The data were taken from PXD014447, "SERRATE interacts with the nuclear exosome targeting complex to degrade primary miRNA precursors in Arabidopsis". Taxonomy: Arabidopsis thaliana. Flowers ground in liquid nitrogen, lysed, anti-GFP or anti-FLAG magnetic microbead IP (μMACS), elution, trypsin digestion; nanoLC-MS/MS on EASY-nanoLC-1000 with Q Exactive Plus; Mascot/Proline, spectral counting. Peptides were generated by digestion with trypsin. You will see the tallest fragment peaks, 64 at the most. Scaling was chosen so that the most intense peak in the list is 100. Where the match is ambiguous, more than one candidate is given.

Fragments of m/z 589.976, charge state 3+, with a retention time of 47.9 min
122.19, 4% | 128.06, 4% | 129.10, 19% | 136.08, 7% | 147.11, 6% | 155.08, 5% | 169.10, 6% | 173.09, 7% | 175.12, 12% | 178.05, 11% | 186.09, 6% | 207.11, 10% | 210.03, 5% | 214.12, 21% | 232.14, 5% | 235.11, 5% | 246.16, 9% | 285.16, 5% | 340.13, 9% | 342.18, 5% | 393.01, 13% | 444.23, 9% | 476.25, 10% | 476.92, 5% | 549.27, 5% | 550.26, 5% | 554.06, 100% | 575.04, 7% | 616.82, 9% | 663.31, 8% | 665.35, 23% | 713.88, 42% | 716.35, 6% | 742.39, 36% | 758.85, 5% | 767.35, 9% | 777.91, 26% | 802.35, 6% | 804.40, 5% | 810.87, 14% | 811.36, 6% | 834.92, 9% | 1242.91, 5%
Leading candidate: VNAGPPPPKREESFSR
Chance of being right: 0.90
Alternative assignments: n/a
Modifications: none; Molecular formula: C77H122N24O24; Monoisotopic mass: 1766.9064 Da; Share of listed intensity explained: 36%; Stretches of unproven order: P7-S15
Peak labels: y1 = 175.12, y10++ = 616.82, y11++ = 665.35, y12++ = 713.88, y13++ = 742.39, y14++ = 777.91, y15++ = 834.92, b2 = 214.12, b3 = 285.16, b4 = 342.18